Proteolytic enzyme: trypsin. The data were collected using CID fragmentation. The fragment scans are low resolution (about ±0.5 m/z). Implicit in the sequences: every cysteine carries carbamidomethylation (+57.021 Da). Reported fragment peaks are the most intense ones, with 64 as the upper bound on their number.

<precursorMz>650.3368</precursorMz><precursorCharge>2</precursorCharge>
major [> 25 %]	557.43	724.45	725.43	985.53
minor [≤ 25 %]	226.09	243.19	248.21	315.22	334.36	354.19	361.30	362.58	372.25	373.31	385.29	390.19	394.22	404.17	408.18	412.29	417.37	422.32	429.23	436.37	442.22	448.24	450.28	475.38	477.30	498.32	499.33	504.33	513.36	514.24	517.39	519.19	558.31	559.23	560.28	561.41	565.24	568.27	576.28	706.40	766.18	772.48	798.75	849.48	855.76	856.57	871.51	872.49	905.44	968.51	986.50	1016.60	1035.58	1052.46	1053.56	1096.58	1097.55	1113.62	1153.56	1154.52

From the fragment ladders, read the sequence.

Precursor (2+) at m/z 650.3368: neutral mass 1298.659 Da.

The y ions, taken from the C-terminus, build up from water plus a proton (19.018):
y2 248.21: +229.19 = a gap that could be D + N, or K/Q + T
y3 361.30: +113.09 = L/I
y4 498.32: +137.02 = H
y6 724.45: +226.13 = a gap that could be E + P, or L/I + L/I
y7 871.51: +147.06 = F
y8 985.53: +114.02 = N
y9 1113.62: +128.09 = K/Q
Gap between the last y ion and the whole peptide (MH+): 186.05 = a gap that could be W, or A + D, or E + G, or S + V

Take a proton (1.007) as the start and read the b series from the N-terminus:
b 315.22: +314.21 = a gap that could be K/Q + W
b 429.23: +114.01 = N
b 576.28: +147.05 = F
b 1052.46: +476.18 = an unassigned stretch
b 1153.56: +101.10 = T
Last b ion to whole peptide (MH+, less water): 128.10 = K/Q

The steps fix [gap 186.05](K/Q)NF[gap 226.13]HLT(K/Q), where a mass stands for residues that they leave open. Read L as L or I.

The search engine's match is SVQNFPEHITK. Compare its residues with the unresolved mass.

186.05 Da is SV, whose residues add up to 186.100.
226.13 Da is PE, whose residues add up to 226.095.
Peptide mass: 1298.662 Da (calculated).

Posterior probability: 0.99
Peak annotations: 724.45 y6 | 985.53 y8 | 725.43 y6 isotope | 557.43 y9^2+ | 871.51 y7 | 986.50 y8 isotope | 498.32 y4 | 576.28 b5 | 559.23 b5-NH3 | 872.49 y7 isotope | 1052.46 b9 | 1113.62 y9 | 706.40 y6-H2O | 248.21 y2 | 1096.58 y9-NH3 | 361.30 y3 | 1053.56 b9 isotope | 429.23 b4 | 1153.56 b10 | 412.29 b4-NH3 | 968.51 y8-NH3 | 1154.52 b10 isotope | 560.28 b5-NH3 isotope | 1097.55 y9-NH3 isotope | 499.33 y4 isotope | 315.22 b3 | 1035.58 b9-NH3